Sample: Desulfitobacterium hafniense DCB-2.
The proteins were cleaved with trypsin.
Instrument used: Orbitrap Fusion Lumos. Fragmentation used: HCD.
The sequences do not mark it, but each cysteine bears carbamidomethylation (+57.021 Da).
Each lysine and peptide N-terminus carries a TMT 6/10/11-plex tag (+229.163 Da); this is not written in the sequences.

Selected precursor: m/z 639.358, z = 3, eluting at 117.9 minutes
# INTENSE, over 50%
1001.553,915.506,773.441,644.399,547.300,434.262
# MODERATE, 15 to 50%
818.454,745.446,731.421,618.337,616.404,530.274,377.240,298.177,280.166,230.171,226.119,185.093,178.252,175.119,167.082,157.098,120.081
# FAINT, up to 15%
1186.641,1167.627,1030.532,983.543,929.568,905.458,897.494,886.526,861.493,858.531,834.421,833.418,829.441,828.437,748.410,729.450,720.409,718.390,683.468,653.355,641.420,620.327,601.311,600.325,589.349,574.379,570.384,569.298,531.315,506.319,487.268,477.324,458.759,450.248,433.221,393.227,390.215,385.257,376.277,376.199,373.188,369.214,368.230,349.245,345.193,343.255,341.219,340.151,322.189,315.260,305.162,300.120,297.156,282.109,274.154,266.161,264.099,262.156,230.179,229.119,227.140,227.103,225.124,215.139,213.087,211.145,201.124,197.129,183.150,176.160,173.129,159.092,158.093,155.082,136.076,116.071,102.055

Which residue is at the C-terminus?
That is arginine (R).

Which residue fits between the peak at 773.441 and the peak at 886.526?
The residue mass of leucine or isoleucine (L/I) is 113.084, which matches the gap of 113.085.

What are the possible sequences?
FGPLELDPSLAPGAFR
Confidence: 99%
Other possibilities: -

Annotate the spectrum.
102.055: E immonium | 120.081: F immonium | 155.082: GP internal | 157.098: PS-CO internal | 158.093: y1-NH3 | 167.082: PS-H2O internal | 173.129: SL-CO internal | 175.119: y1 | 183.150: PL-CO internal | 185.093: PS internal | 201.124: SL internal | 211.145: PL internal | 213.087: DP internal | 226.119: APG internal | 229.119: LD internal | 230.171: tag ion | 274.154: y5 2+ | 280.166: PSL-H2O internal | 282.109: DPS-H2O internal | 297.156: APGA internal | 298.177: PSL internal | 300.120: DPS internal | 305.162: y2-NH3 | 322.189: y2 | 349.245: a1 | 369.214: PSLA internal | 373.188: PGAF internal | 376.199: y3-NH3 | 377.240: b1 | 393.227: y3 | 433.221: y4-NH3 | 434.262: b2 | 450.248: y4 | 530.274: y5-NH3 | 531.315: b3 | 547.300: y5 | 601.311: y6-NH3 | 616.404: a4 | 618.337: y6 | 644.399: b4 | 731.421: y7 | 745.446: a5 | 773.441: b5 | 818.454: y8 | 858.531: a6 | 886.526: b6 | 897.494: y9-H2O | 915.506: y9 | 983.543: b7-H2O | 1001.553: b7 | 1030.532: y10 | 1167.627: b9-H2O

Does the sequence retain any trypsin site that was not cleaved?
There are none.

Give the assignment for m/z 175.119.
Assignment for m/z 175.119: y1, i.e. the last residue (R), charge 1+.

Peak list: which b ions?
b1, b2, b3, b4, b5, b6 and b7.